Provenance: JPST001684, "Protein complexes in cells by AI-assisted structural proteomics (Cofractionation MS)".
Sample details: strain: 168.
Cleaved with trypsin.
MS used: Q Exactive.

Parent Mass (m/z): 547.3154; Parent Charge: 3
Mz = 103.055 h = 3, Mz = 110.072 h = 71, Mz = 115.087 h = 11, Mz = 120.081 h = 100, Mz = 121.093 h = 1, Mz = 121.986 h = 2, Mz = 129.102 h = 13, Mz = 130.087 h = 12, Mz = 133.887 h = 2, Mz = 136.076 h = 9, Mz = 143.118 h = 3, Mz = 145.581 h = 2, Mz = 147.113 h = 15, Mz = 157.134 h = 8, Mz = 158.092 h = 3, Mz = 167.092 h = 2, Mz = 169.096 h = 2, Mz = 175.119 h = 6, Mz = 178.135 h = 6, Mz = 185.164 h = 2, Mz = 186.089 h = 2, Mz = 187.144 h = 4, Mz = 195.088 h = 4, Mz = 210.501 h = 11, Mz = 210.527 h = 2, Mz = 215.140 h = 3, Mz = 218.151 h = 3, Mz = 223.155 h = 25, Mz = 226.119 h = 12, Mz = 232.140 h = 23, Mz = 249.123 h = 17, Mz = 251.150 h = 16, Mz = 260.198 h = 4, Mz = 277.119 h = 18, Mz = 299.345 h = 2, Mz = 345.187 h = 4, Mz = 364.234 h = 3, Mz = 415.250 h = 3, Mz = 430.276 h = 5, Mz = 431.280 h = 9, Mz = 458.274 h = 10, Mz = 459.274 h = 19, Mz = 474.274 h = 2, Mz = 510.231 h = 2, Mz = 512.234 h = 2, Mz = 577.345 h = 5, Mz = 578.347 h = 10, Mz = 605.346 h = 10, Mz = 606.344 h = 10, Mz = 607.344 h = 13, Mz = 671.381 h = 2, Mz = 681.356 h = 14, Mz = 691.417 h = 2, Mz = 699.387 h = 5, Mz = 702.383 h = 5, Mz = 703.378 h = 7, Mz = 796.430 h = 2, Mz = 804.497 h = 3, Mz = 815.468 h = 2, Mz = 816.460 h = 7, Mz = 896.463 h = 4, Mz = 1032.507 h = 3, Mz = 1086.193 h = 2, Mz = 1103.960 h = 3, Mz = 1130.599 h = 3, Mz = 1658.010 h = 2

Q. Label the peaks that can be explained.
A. 110.072 = imm H; 120.081 = imm F; 129.102 = y1-H2O; 130.087 = y1-NH3; 147.113 = y1; 158.092 = internal-AN-CO; 186.089 = internal-AN; 187.144 = internal-LT-CO; 215.140 = internal-LT; 223.155 = a2; 251.150 = b2; 260.198 = y2; 364.234 = b3; 691.417 = y6; 699.387 = b6; 804.497 = y7

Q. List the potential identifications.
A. HILTSFHLFANVIK (confidence 0.99)

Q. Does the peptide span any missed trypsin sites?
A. None were missed.